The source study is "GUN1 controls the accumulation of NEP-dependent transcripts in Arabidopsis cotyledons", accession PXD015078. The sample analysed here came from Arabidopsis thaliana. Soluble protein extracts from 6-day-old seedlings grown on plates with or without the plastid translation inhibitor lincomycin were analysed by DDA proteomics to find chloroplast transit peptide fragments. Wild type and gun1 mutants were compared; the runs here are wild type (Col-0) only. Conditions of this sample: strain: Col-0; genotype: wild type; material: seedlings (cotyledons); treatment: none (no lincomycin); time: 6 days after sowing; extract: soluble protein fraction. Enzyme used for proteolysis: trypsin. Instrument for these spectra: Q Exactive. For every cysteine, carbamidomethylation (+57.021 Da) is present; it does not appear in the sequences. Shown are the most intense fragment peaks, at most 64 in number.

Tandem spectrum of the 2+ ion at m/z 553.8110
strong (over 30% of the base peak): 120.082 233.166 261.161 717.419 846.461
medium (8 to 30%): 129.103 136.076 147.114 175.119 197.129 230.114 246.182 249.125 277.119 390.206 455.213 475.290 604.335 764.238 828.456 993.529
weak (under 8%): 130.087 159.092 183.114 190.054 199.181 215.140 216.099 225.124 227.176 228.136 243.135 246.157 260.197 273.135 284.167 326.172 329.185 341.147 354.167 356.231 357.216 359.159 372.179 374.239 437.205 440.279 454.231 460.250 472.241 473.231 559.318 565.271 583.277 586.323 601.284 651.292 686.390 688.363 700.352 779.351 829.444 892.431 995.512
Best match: LFEIETQVK (99%)
Calculated mass: 1105.6019 Da | Error: +5.0 ppm | Backbone bonds with an ion: 8 of 8 | Species: Arabidopsis thaliana
Ion assignments:
- imm(F), 120.082
- y1-H2O, 129.103
- y1-NH3, 130.087
- y1, 147.114
- int EI-CO, 215.140
- int EI-H2O, 225.124
- int QV, 228.136
- int TQ, 230.114
- a2, 233.166
- int EI, 243.135
- y2, 246.182
- int FE-CO, 249.125
- b2, 261.161
- int FE, 277.119
- int TQV, 329.185
- int ETQ-H2O, 341.147
- int EIE-H2O, 354.167
- y3-H2O, 356.231
- y3-NH3, 357.216
- int ETQ, 359.159
- int EIE, 372.179
- y3, 374.239
- b3, 390.206
- int IETQ, 472.241
- y4, 475.290
- y5-H2O, 586.323
- y5, 604.335
- y6, 717.419
- y7-H2O, 828.456
- y7-NH3, 829.444
- y7, 846.461
- y8, 993.529